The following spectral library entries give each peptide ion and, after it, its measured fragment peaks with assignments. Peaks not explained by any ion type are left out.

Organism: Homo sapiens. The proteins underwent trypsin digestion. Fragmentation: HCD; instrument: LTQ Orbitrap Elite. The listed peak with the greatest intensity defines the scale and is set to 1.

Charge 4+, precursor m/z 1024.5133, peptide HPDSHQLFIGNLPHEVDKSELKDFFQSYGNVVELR
120.081 (0.22) <imm(F)>
175.120 (0.20) <y1+>
207.125 (0.09) <a2+>
225.099 (0.07) <internal SH>
235.120 (1.00) <b2+>
285.157 (0.07) <internal IGN>
288.204 (0.39) <y2+>
332.136 (0.33) <b3-H2O+>
350.147 (0.07) <b3+>
351.652 (0.18) <b6++>
364.163 (0.10) <internal PHE>
399.190 (0.06) <b7-H2O++>
408.194 (0.23) <b7++>
417.247 (0.11) <y3+>
437.179 (0.08) <b4+>
468.184 (0.06) <internal DSHQ>
472.724 (0.06) <b8-H2O++>
481.729 (0.21) <b8++>
516.316 (0.14) <y4+>
538.277 (0.08) <b9++>
565.237 (0.08) <internal PDSHQ>
566.782 (0.10) <b10++>
578.258 (0.09) <internal PHEVD>
614.798 (0.11) <b11-H2O++>
615.385 (0.07) <y5+>
623.804 (0.20) <b11++>
671.339 (0.07) <b12-H2O++>
678.323 (0.07) <internal PDSHQL>
680.346 (0.11) <b12++>
702.293 (0.06) <b6+>
706.349 (0.07) <internal PHEVDK>
786.449 (0.42) <y7+>
815.381 (0.08) <b7+>
949.512 (0.33) <y8+>
962.455 (0.10) <b8+>
1020.517 (0.11) <b26+++>
1036.544 (0.62) <y9+>
1147.582 (0.09) <y10-NH3+>
1164.604 (0.41) <y10+>
1246.600 (0.06) <b11+>
1311.672 (0.27) <y11+>
1341.672 (0.07) <b12-H2O+>
1359.685 (0.14) <b12+>
1368.694 (0.18) <y23++>
1458.742 (0.19) <y12+>
1573.770 (0.21) <y13+>
Conf.: 98%

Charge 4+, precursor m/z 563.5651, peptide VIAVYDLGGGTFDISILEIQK
120.082 (1.00) <imm(F)>
129.103 (0.28) <y1-H2O+>
130.087 (0.06) <y1-NH3+>
136.076 (0.24) <imm(Y)>
143.118 (0.19) <internal AV-CO>
147.113 (0.21) <y1+>
157.134 (0.04) <internal IA-CO>
171.113 (0.14) <internal AV>
173.129 (0.18) <internal IS-CO>
185.130 (0.06) <internal IA>
185.166 (0.40) <a2+>
201.124 (0.17) <internal IS>
213.160 (0.32) <b2+>
235.108 (0.05) <internal FD-CO>
242.151 (0.14) <internal IQ>
243.134 (0.20) <internal LE>
257.162 (0.12) <y2-H2O+>
258.145 (0.06) <y2-NH3+>
263.104 (0.06) <internal FD>
275.172 (0.18) <y2+>
284.198 (0.49) <b3+>
286.141 (0.04) <internal DLG>
355.272 (0.05) <a4+>
356.219 (0.06) <internal ILE>
378.168 (0.04) <internal VYD>
383.266 (0.07) <b4+>
388.256 (0.18) <y3+>
449.203 (0.05) <internal AVYD>
517.299 (0.18) <y4+>
630.380 (0.30) <y5+>
661.358 (0.07) <b6+>
743.467 (0.07) <y6+>
830.501 (0.20) <y7+>
Conf.: 99%